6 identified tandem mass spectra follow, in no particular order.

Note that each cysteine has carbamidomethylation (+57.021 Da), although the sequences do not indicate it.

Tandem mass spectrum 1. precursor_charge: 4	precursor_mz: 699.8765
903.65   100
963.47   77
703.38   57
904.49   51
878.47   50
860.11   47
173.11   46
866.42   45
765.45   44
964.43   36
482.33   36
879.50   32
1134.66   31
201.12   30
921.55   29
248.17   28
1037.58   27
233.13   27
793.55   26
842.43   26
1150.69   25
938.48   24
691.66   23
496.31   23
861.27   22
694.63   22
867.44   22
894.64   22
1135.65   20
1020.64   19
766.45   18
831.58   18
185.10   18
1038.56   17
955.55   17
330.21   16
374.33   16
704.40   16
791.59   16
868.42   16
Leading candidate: TVAHSPTALISGGTDTHLVFR[+10.0083]PLMEK[+8.0142] [near certain]
Modified residues: a heavy SILAC label on R21 and a heavy SILAC label on K26
Monoisotopic mass: 2795.4759 Da
Share of listed intensity explained: 51%
Bonds covered: 11 of 25
Source protein: U3 small nucleolar RNA-associated protein 4 homolog (UTP4, Q969X6)
Neutral mass: 2795.477 Da
Peak labels:
173.11  a2
201.12  b2
496.31  b5 or b10++
765.45  b8
766.45  b8 isotope
791.59  y6
831.58  y14++
842.43  y23+++
860.11  y15++
866.42  y24+++
878.47  b9
879.50  b9 isotope
894.64  y16-H2O++
903.65  y16++
938.48  y7
1020.64  y8-NH3
1037.58  y8
1038.56  y8 isotope
1150.69  y9

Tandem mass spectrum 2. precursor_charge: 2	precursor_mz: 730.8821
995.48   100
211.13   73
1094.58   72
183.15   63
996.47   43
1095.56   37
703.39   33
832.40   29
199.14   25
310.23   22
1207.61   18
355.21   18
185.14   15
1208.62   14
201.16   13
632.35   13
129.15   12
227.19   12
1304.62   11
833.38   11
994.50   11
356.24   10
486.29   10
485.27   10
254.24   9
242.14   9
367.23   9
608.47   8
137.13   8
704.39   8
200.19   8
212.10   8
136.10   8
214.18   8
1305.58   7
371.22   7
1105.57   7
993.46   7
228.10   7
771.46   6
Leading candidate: GVPLVYEAFNWR[+10.0083] [near certain]
Modified residues: a heavy SILAC label on R12
Monoisotopic mass: 1459.7488 Da
Share of listed intensity explained: 58%
Bonds covered: 10 of 11
Source protein: Phosphoenolpyruvate carboxykinase [GTP], mitochondrial (PCK2, Q16822)
Neutral mass: 1459.750 Da
Peak labels:
129.15  a2
136.10  imm(Y)
185.14  y1
254.24  b3
367.23  b4
371.22  y2
485.27  y3
632.35  y4
703.39  y5
704.39  y5 isotope
832.40  y6
833.38  y6 isotope
995.48  y7
996.47  y7 isotope
1094.58  y8
1095.56  y8 isotope
1207.61  y9
1208.62  y9 isotope
1304.62  y10
1305.58  y10 isotope

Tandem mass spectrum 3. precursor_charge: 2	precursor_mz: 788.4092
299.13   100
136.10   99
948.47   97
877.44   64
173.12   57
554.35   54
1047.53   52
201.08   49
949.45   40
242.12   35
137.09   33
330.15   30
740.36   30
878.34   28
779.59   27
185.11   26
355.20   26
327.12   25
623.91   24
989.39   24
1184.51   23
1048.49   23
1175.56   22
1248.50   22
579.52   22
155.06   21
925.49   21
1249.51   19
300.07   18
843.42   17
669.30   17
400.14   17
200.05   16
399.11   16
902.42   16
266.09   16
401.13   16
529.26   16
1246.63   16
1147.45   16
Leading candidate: SLEAQVAHADQQLR[+10.0083] [near certain]
Modified residues: a heavy SILAC label on R14
Monoisotopic mass: 1574.8040 Da
Share of listed intensity explained: 54%
Bonds covered: 10 of 13
Source protein: Nuclear mitotic apparatus protein 1 (NUMA1, Q14980)
Neutral mass: 1574.804 Da
Peak labels:
173.12  a2
185.11  y1
201.08  b2
330.15  b3
529.26  b5
554.35  y4
579.52  y10-H2O++
623.91  y11++
669.30  y5
740.36  y6
779.59  prec-H2O++
877.44  y7
878.34  y7 isotope
948.47  y8
949.45  y8 isotope
1047.53  y9
1048.49  y9 isotope
1175.56  y10
1246.63  y11

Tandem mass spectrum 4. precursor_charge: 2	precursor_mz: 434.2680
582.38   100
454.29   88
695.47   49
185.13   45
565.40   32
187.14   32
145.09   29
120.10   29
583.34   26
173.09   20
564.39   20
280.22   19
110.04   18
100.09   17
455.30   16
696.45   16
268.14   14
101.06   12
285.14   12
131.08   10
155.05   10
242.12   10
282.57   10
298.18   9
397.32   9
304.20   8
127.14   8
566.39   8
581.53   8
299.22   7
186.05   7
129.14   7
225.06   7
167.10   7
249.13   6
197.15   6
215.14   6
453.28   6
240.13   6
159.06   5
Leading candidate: ATIQGVLR[+10.0083] [near certain]
Modified residues: a heavy SILAC label on R8
Monoisotopic mass: 866.5213 Da
Share of listed intensity explained: 64%
Bonds covered: 6 of 7
Source protein: AP-2 complex subunit alpha-1 (AP2A1, O95782)
Neutral mass: 866.521 Da
Peak labels:
145.09  a2
155.05  b2-H2O
167.10  y1-H2O
173.09  b2
185.13  y1
268.14  b3-H2O
280.22  y2-H2O
298.18  y2
397.32  y3
453.28  b5-H2O
454.29  y4
455.30  y4 isotope
564.39  y5-H2O
582.38  y5
583.34  y5 isotope
695.47  y6
696.45  y6 isotope

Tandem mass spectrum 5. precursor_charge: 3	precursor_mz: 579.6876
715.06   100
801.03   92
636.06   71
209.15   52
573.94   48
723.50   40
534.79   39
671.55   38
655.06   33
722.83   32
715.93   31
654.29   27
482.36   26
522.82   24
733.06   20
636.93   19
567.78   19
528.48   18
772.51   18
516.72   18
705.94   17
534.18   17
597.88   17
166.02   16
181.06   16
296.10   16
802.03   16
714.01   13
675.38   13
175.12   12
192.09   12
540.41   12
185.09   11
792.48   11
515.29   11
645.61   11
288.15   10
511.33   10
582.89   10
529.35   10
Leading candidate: K[+8.0142]GVHLR[+10.0083]PVNQTAR[+10.0083]PK[+8.0142] [near certain]
Modified residues: a heavy SILAC label on K1, a heavy SILAC label on R6, a heavy SILAC label on R13 and a heavy SILAC label on K15
Monoisotopic mass: 1736.0407 Da
Share of listed intensity explained: 26%
Bonds covered: 5 of 14
Source protein: Shootin-1 (SHTN1, A0MZ66)
Neutral mass: 1736.041 Da
Peak labels:
166.02  a2
528.48  b14+++ or y14-H2O+++
573.94  prec-H2O+++
597.88  y10++
654.29  y11++
722.83  y12++
772.51  y13++
801.03  y14++

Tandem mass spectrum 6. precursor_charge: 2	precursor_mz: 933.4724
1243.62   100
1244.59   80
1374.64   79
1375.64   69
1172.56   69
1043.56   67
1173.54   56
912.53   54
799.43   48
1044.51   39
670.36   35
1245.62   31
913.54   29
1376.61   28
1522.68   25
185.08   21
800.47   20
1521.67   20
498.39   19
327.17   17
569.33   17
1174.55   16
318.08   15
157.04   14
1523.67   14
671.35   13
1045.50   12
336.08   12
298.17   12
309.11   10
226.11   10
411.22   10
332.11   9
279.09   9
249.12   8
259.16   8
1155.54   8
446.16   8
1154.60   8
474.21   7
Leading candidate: GVSTFMAEMLETASILR[+10.0083] [near certain]
Modified residues: a heavy SILAC label on R17
Monoisotopic mass: 1864.9302 Da
Share of listed intensity explained: 82%
Bonds covered: 14 of 16
Source protein: DNA mismatch repair protein Msh2 (MSH2, P43246)
Neutral mass: 1864.930 Da
Peak labels:
157.04  b2
185.08  y1
226.11  b3-H2O
298.17  y2
327.17  b4-H2O
411.22  y3
474.21  b5-H2O
498.39  y4
569.33  y5
670.36  y6
671.35  y6 isotope
799.43  y7
800.47  y7 isotope
912.53  y8
913.54  y8 isotope
1043.56  y9
1044.51  y9 isotope
1154.60  y10-H2O
1155.54  y10-NH3
1172.56  y10
1173.54  y10 isotope
1243.62  y11
1244.59  y11 isotope
1374.64  y12
1375.64  y12 isotope
1521.67  y13

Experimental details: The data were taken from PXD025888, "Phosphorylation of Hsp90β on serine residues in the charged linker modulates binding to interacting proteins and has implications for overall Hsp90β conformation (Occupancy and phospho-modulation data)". Taxon: Homo sapiens. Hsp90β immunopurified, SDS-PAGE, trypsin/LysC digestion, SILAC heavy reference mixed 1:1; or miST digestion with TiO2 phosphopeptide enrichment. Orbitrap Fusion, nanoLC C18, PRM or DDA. MS instrument: Orbitrap Fusion. Fragments were measured at unit resolution, so match them within 0.5 m/z.